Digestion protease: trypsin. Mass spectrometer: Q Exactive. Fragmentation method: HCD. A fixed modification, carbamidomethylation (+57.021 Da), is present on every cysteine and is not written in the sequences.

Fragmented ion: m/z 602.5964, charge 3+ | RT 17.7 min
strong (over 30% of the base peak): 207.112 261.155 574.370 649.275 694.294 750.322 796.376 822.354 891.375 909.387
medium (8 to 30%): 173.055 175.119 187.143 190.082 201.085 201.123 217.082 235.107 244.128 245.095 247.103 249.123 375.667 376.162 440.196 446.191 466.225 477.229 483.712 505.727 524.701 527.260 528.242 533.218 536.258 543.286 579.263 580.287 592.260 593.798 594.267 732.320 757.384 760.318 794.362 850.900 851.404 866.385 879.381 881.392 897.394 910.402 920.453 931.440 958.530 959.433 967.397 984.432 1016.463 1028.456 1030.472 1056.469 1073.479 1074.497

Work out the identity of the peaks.
ion	m/z
internal DG	173.055
internal SF-CO	207.112
internal SE	217.082
internal SF	235.107
y2-NH3	244.128
internal FT	249.123
y2	261.155
y7++	375.667
b6++	376.162
y8-H2O++	440.196
b8-H2O++	446.191
y4	477.229
y9-H2O++	483.712
y10++	528.242
b4	579.263
y5	592.260
y6	649.275
b5	694.294
y7-H2O	732.320
y7	750.322
a7	794.362
b7	822.354
y8-H2O	879.381
a8	881.392
b8-H2O	891.375
y8	897.394
b8	909.387
y9-NH3	967.397
y9	984.432
a9	1028.456
b9	1056.469

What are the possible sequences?
VRYCDGASFTGDSENK
Estimated probability: 99%
Alternatives: none found